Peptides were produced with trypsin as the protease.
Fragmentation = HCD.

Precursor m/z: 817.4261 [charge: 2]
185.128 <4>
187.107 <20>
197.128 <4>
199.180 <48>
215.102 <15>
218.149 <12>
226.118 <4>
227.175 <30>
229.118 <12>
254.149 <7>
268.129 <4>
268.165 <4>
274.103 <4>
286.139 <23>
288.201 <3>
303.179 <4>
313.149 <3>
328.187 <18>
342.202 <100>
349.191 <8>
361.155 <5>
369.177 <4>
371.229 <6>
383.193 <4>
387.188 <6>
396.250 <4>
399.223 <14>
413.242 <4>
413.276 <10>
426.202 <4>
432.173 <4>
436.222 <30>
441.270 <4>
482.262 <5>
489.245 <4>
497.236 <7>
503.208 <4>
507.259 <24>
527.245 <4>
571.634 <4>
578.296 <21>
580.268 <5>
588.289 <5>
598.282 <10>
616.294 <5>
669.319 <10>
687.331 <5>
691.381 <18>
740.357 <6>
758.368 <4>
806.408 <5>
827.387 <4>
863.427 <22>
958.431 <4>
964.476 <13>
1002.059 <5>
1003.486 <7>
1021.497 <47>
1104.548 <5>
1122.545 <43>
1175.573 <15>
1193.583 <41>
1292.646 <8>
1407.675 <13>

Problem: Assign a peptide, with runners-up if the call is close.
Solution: ILDVATGTGDLAASMAK [confident, 99%]

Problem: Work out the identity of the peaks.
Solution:
mz,ion
218.149,y2
349.191,y3
436.222,y4
507.259,y5
578.296,y6
691.381,y7
806.408,y8
863.427,y9
964.476,y10
1021.497,y11
1122.545,y12
1193.583,y13
1292.646,y14
1407.675,y15
227.175,b2
342.202,b3
441.270,b4
489.245,y5-H2O
1003.486,y11-H2O
1175.573,y13-H2O
588.289,y13-H2O(2+)
199.180,a2
413.276,a4
185.128,int LA
187.107,int DV-CO
215.102,int DV
229.118,int LD
274.103,int TGD
286.139,int DVA
328.187,int LDV
361.155,int AASM
387.188,int DVAT
399.223,int LDVA